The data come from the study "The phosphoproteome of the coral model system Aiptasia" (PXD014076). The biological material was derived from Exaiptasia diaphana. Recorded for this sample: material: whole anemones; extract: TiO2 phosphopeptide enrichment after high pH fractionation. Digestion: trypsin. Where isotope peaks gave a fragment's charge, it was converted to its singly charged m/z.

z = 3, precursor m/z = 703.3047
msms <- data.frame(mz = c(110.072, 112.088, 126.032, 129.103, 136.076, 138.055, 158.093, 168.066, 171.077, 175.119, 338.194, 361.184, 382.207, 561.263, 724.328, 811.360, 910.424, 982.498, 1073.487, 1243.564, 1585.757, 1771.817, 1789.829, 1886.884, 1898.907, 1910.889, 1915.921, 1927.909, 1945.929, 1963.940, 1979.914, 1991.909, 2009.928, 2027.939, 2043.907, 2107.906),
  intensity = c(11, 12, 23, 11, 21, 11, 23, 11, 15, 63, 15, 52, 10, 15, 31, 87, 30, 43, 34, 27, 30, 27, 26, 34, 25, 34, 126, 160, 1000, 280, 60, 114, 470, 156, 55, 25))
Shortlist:
1. RSSRPHS[Phospho]M[Oxidation]YVSYAEGER (very weak, 35%)
2. RS[Phospho]SRPHSM[Oxidation]YVSYAEGER (very weak, 25%)
3. RSS[Phospho]RPHSM[Oxidation]YVSYAEGER (very weak, 25%)
The site of the modification is ambiguous.
Protein: Uncharacterized protein (A0A913XQA7)
Position in protein: 2652-2668
Species: Exaiptasia diaphana
Measured neutral mass: 2106.892 Da
Peak annotations for the leading candidate: H immonium at 110.07 | R-NH3 immonium at 112.09 | Y immonium at 136.08 | y1-NH3 at 158.09 | y1 at 175.12 | y3 at 361.18 | y5 at 561.26 | y6 at 724.33 | y7 at 811.36 | y8 at 910.42 | y9 at 1073.49 | precursor at 2107.91